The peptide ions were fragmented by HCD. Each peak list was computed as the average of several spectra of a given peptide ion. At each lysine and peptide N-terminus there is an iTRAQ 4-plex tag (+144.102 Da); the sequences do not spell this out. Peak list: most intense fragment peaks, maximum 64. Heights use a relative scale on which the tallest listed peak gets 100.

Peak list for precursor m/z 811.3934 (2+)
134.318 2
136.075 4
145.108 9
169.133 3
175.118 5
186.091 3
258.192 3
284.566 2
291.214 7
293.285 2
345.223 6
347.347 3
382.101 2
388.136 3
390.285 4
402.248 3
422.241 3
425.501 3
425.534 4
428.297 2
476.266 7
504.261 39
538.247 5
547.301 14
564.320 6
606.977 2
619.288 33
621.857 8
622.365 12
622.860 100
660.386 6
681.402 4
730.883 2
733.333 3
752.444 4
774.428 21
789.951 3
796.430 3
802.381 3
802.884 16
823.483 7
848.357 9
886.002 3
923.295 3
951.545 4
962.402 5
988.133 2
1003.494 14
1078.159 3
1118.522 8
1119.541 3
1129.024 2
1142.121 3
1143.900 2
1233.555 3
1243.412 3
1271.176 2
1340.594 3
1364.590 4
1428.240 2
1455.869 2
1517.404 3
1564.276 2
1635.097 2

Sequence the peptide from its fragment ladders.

For precursor m/z 811.3934 and charge 2+: neutral mass 1620.772 Da.

The y series goes from the C-terminus, and its starting value is water plus a proton (19.018):
y1 175.118: +156.100 = R
y3 345.223: +170.105 = a gap, perhaps A + V, or G + L/I
y4 476.266: +131.043 = M
y5 547.301: +71.035 = A
y6 660.386: +113.085 = L/I
y7 774.428: +114.042 = N
y9 1003.494: +229.066 = a gap, perhaps D + N
y10 1118.522: +115.028 = D
y11 1233.555: +115.033 = D
y12 1364.590: +131.035 = M
Between the last y ion and the whole peptide (MH+): 257.19 = L/I with the terminal +144.10

b series, N-terminal residue first, counted from a proton (1.007):
b1 258.192: +257.185 = L/I with the terminal +144.10
b3 504.261: +246.069 = a gap, perhaps D + M
b4 619.288: +115.027 = D
b5 733.333: +114.045 = N
b6 848.357: +115.024 = D
b7 962.402: +114.045 = N

So far the sequence reads LMDDNDNLAM[170.105 Da]R, with masses in place of the unread parts. Read L as L or I.

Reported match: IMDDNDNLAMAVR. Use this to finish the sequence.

- AV: calculated 170.106, observed 170.105
Peptide mass: 1620.772 Da (calculated).

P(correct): 0.99
Interpreted peaks: 175.118 [y1], 345.223 [y3], 476.266 [y4], 547.301 [y5], 660.386 [y6], 774.428 [y7], 1003.494 [y9], 1118.522 [y10], 1233.555 [y11], 1364.590 [y12], 258.192 [b1], 504.261 [b3], 619.288 [b4], 733.333 [b5], 848.357 [b6], 962.402 [b7], 802.381 [prec-18^2], 802.884 [prec-17^2], 145.108 [cleaved tag], 1119.541 [y10 iso1]